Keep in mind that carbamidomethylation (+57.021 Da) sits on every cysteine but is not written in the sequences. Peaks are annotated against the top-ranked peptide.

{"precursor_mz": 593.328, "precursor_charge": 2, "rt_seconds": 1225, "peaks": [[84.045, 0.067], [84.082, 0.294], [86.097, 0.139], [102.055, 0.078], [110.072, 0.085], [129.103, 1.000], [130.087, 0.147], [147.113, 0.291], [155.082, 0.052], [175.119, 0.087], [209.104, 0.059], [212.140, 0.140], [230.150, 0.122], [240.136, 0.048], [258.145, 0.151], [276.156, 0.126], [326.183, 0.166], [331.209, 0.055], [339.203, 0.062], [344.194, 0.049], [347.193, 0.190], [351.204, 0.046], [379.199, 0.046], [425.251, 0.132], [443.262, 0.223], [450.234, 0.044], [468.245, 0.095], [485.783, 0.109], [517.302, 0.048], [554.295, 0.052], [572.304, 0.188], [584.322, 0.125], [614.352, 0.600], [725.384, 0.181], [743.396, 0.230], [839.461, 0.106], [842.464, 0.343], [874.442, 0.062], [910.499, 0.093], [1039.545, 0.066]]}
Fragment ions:
y1	147.113
y2	276.156
y3	347.193
y5	517.302
y6	614.352
y7	743.396
y8	842.464
y9++	485.783
b4	344.194
b5	443.262
b6	572.304
b9	839.461
b10	910.499
b11	1039.545
y1-H2O	129.103
y1-NH3	130.087
y2-H2O	258.145
y7-H2O	725.384
b4-H2O	326.183
b5-H2O	425.251
b6-H2O	554.295
parent-H2O++	584.322
internal-PG	155.082
internal-TK-H2O	212.140
internal-TK	230.150
internal-PGLA	339.203
internal-PGLAE	468.245
imm. E-H2O	84.045
imm. K-NH3	84.082
imm. L/I	86.097
imm. E	102.055
Peptide call: GGTKVEPGLAEK
ID confidence: firm
Modifications: none
Matched intensity: 91%
Bond coverage: 8 of 11
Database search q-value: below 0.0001

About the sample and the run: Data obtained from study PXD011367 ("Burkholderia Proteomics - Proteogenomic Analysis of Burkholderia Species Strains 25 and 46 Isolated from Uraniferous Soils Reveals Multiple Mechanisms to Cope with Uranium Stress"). The biological source of the sample is Burkholderia sp. H5.7(2011). Proteolysis was carried out with trypsin. Data acquired on Q Exactive.